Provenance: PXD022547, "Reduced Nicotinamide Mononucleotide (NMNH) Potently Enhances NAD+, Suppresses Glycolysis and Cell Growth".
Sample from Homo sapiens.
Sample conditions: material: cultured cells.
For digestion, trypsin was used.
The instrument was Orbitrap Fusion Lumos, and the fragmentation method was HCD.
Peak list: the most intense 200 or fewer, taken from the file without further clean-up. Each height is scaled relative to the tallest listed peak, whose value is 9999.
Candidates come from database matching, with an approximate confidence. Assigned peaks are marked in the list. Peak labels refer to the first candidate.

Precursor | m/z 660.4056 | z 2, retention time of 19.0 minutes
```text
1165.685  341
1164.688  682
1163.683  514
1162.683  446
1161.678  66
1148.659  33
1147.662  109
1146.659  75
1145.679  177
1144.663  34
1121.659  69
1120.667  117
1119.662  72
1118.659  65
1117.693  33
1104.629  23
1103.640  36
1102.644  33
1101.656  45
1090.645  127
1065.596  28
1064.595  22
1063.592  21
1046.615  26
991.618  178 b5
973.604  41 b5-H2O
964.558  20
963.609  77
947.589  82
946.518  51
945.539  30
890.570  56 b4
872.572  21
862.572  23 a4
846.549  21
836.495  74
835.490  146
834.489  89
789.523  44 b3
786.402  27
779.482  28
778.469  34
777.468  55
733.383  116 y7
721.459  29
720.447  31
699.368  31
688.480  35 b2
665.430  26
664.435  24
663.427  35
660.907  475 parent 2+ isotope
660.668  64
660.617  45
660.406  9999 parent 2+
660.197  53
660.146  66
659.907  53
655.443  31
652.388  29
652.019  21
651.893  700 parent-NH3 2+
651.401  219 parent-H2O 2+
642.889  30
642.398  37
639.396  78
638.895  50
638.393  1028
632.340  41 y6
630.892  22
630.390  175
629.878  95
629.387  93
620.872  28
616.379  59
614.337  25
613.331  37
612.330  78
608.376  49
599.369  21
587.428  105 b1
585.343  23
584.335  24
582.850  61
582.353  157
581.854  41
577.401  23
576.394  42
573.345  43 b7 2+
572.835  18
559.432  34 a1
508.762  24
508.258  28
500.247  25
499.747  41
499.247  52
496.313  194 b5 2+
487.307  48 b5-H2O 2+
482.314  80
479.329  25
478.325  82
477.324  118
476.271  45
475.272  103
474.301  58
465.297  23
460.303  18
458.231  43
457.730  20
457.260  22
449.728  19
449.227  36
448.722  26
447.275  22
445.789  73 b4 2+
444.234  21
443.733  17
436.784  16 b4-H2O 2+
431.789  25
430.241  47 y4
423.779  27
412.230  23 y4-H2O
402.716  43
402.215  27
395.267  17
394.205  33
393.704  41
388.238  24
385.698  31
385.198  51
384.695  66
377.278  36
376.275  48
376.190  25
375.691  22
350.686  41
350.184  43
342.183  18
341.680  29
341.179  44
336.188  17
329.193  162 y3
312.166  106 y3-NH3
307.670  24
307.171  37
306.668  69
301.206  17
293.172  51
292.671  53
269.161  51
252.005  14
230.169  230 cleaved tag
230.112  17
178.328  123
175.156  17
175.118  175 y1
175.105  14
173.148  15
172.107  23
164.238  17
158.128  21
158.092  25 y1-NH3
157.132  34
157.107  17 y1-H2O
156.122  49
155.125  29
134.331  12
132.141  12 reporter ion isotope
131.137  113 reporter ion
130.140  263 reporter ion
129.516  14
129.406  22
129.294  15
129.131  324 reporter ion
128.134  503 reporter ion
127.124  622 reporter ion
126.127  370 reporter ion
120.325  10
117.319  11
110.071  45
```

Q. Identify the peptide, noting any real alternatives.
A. {"(tmt)-K(tmt)TTTTPGR": "strong"}
Likely co-fragmented peptide: (tmt)-ASSHSSQTQGGGSVTK(tmt), charge 3, m/z 659.68; its peaks: y1 (376.275); b2 (388.238); b3 (475.272); y2 (477.324); y3 (576.394); b4 (612.330); y4 (663.427); y5 (720.447); y6 (777.468); y7 (834.489); y9 (1063.592)